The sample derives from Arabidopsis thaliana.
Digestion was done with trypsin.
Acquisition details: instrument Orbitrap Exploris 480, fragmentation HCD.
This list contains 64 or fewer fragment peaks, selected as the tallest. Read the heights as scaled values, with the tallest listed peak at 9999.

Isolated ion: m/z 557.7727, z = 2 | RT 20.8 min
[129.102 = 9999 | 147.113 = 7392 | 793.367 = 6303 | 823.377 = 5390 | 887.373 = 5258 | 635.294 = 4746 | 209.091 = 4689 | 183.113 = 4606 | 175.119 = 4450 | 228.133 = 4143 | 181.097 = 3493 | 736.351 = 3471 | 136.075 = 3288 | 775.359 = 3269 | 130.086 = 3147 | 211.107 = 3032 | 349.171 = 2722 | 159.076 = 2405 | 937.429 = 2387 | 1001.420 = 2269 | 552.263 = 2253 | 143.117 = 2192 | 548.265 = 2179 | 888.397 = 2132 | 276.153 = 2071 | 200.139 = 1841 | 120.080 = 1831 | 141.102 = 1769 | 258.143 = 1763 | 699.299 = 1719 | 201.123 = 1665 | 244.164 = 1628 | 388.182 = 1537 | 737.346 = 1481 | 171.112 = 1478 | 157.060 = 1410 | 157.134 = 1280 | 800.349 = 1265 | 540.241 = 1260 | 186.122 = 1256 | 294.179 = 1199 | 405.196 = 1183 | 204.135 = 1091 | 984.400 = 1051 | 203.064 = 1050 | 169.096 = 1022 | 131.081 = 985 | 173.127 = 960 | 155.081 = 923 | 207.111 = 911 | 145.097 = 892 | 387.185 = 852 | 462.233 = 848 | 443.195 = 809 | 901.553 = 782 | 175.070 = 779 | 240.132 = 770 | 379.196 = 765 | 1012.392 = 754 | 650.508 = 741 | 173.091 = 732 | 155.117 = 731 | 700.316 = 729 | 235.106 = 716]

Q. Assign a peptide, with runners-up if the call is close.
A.
#1 [-17.0265]-QPIGTSAQSDK: 0.99

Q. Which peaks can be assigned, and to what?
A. 147.11 is y1, 349.17 is y3, 548.27 is y5, 635.29 is y6, 736.35 is y7, 793.37 is y8, 209.09 is b2, 379.20 is b4, 129.10 is y1-18, 130.09 is y1-17, 775.36 is y8-18, 388.18 is y8-18^2, 462.23 is b5-18, 181.10 is a2, 294.18 is a3
Probably co-isolated: LNSTM[+15.9949]FEEK, charge 2, m/z 557.76; its peaks: 228.13 is b2, 276.15 is y2, 405.20 is y3, 552.26 is y4, 699.30 is y5, 800.35 is y6, 887.37 is y7, 1001.42 is y8